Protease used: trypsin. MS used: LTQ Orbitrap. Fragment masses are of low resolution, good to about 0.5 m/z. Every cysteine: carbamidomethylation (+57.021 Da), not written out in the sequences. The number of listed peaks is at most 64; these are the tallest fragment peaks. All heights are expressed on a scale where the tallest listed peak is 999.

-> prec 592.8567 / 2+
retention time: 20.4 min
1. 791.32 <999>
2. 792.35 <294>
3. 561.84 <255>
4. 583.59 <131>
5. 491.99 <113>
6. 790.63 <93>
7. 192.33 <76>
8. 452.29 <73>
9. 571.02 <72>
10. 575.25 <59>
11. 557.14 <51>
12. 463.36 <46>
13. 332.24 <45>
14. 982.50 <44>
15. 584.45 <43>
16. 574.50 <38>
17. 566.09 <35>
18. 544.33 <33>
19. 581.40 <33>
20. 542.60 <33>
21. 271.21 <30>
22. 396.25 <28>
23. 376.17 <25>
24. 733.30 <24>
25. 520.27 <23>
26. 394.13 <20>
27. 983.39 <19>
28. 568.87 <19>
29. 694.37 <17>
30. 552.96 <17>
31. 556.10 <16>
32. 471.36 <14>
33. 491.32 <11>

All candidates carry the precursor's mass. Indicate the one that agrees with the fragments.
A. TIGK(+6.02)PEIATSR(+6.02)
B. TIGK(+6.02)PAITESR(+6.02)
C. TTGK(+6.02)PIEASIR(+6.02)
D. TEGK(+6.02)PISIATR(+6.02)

C fits best.

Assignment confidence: very high
Ion assignments: 376.17 (b4-H2O); 394.13 (b4); 396.25 (y7++); 452.29 (y4); 491.32 (b5); 491.99 (y9++); 581.40 (y5); 583.59 (parent-H2O++); 733.30 (b7); 791.32 (y7); 792.35 (y7 isotope); 982.50 (y9); 983.39 (y9 isotope)